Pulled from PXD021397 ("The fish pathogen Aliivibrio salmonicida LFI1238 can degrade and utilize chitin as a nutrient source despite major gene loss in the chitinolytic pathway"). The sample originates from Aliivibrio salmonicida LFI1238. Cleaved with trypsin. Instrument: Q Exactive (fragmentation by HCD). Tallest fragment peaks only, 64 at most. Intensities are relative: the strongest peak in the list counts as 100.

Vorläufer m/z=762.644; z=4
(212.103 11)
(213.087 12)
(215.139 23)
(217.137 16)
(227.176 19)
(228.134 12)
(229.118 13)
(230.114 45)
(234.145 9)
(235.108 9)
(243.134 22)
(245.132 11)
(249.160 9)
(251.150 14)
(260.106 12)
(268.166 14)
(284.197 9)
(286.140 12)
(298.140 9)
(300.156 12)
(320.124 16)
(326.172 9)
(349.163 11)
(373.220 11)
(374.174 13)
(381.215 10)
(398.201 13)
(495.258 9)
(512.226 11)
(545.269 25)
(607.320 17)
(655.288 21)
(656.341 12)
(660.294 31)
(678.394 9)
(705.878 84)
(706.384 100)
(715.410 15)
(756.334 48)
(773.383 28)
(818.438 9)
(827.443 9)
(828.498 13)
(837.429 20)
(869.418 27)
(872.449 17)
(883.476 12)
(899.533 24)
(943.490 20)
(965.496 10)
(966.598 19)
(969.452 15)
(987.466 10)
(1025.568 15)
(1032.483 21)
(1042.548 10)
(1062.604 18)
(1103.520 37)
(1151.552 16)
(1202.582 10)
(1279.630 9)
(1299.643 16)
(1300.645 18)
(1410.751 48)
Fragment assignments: {"715.41": "y6", "828.50": "y7 +L", "899.53": "y8 +A", "1062.60": "y9 +Y", "1410.75": "y13", "705.88": "y13++", "883.48": "y16++ +IEL", "251.15": "b2 +IH", "607.32": "b6", "706.38": "b7 +V", "837.43": "b8 +M", "965.50": "b9 +Q", "1151.55": "b11 +GE", "678.39": "a7", "212.10": "internal PGG", "268.17": "internal LPG", "286.14": "internal ADV", "300.16": "internal LAD", "349.16": "internal PGGH", "374.17": "internal EMI", "512.23": "internal PGGHY"}
Peptide: IHGLADVMQGEMIELPGGHYALALNLER [0.90]
Chemical formula: C134H215N37O40S2
Intensity explained: 40%
Bond coverage: 12 of 27
Protein match: ATP synthase subunit alpha (atpA, B6EHT9)
Protein positions: 41-68
Protein's organism: Aliivibrio salmonicida
Measured neutral mass: 3046.547 Da
Order not fixed by the main ion series: I1-H2, G3-D6, G10-E11, I13-L15, P16-H19, A23-R28